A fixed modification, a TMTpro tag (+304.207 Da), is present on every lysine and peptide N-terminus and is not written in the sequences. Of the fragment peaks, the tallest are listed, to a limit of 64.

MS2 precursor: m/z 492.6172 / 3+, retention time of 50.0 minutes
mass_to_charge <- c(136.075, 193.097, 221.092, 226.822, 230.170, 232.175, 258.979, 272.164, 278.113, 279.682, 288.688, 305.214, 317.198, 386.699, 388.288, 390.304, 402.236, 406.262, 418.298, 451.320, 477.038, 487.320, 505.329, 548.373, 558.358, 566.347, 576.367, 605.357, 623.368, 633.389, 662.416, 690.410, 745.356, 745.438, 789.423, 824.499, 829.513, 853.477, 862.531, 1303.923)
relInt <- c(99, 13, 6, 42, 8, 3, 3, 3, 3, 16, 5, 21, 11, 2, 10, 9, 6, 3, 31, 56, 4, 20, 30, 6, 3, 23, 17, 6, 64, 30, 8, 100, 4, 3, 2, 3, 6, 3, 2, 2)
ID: ISAGGYGDK, firm, 99%
Modified residues: only the fixed ones
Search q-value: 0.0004
Stretches of unproven order: none
Explained peaks: 451.320 is y(1)+; 566.347 is y(2)+; 623.368 is y(3)+; 418.298 is b(1)+; 505.329 is b(2)+; 576.367 is b(3)+; 633.389 is b(4)+; 690.410 is b(5)+; 853.477 is b(6)+; 605.357 is y(3)-H2O+; 487.320 is b(2)-H2O+; 558.358 is b(3)-H2O+; 390.304 is a(1)+; 548.373 is a(3)+; 662.416 is a(5)+; 193.097 is int GY-CO; 221.092 is int GY; 278.113 is int GGY; 136.075 is immonium Y; 305.214 is whole tag

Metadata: The sample was digested using trypsin. Spectra from Orbitrap Fusion Lumos.